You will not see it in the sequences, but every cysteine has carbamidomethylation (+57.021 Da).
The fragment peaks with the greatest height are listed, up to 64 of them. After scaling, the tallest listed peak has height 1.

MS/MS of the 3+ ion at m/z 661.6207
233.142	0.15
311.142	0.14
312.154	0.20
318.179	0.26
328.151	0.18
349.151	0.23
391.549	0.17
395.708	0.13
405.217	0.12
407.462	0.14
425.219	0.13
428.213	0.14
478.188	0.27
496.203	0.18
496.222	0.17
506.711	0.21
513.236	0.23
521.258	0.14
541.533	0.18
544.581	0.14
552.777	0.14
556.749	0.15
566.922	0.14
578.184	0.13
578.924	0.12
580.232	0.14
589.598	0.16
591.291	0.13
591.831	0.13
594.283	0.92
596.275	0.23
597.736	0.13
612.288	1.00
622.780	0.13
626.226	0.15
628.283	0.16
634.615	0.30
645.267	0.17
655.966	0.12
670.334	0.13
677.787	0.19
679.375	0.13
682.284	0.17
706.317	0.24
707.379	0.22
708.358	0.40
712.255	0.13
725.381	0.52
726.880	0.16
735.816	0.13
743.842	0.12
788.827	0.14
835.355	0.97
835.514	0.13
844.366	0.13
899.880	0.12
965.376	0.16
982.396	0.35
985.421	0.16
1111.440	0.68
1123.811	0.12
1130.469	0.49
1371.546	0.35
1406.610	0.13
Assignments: y3 (318.179), int(PTE) (328.151), y4 (405.217), b5-17 (496.203), b5 (513.236), y5 (591.291), b6-18 (594.283), b6 (612.288), y6 (706.317), b7-18 (707.379), b7-17 (708.358), b7 (725.381), y12^2 (735.816), y7 (835.355), y8-17 (965.376), y8 (982.396), y9 (1111.440), b10-18 (1130.469), y11 (1371.546)
Call: QGPTEVLM(ox)EM(ox)EDWSGNK [99%]
PTMs: oxidation on M8 and oxidation on M10; Chemical formula: C82H127N21O32S2; Theoretical neutral mass: 1981.8397 Da; Precursor mass error: +0.3 ppm; Share of listed intensity explained: 52%; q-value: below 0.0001; Order not fixed by the main ion series: Q1-E5, G15-K17

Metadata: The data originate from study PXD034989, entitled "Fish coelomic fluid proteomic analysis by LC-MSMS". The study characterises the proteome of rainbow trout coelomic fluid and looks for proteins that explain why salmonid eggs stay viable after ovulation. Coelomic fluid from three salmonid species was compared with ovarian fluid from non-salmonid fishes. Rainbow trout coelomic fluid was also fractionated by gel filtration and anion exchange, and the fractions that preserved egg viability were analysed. The protease here was trypsin. Recorded on timsTOF Pro.